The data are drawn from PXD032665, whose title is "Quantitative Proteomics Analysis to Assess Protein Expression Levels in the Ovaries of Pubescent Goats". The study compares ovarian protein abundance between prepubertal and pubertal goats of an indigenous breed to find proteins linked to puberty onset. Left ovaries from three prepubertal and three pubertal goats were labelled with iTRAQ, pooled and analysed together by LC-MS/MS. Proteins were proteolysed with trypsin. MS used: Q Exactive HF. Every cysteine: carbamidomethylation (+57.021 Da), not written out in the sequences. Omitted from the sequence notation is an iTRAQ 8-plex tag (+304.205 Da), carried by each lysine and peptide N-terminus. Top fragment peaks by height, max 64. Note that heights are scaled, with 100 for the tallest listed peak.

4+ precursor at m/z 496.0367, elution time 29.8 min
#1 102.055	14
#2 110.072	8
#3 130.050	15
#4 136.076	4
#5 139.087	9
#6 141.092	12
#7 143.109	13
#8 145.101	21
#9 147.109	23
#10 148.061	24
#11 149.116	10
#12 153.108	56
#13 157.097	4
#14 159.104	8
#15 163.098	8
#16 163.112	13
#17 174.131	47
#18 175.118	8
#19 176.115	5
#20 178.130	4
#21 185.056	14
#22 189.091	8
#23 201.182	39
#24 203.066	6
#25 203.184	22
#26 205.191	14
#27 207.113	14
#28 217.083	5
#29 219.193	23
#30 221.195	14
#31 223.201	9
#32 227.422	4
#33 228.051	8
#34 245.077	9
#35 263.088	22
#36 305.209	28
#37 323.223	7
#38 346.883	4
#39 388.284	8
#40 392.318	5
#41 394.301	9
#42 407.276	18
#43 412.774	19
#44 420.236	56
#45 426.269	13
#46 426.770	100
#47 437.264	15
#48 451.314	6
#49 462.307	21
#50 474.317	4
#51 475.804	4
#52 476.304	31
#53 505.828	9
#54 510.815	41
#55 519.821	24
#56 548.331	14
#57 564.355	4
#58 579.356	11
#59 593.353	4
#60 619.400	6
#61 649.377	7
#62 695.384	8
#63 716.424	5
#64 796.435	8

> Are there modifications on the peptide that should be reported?
No, none to report.

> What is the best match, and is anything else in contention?
1) DKVSFTKDE	99%

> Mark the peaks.
y1 +E: 148.061
y2 +D: 263.088
y3 +K: 695.384
y4 +T: 796.435
b1 +D: 420.236
b2^2 +K: 426.770
b3^2 +V: 476.304
b4^2 +S: 519.821
b5^2 +F: 593.353
y1-H2O: 130.050
y2-H2O: 245.077
b4-H2O^2: 510.815
internal KVS: 619.400
internal TKD: 649.377
immonium E: 102.055
whole tag: 305.209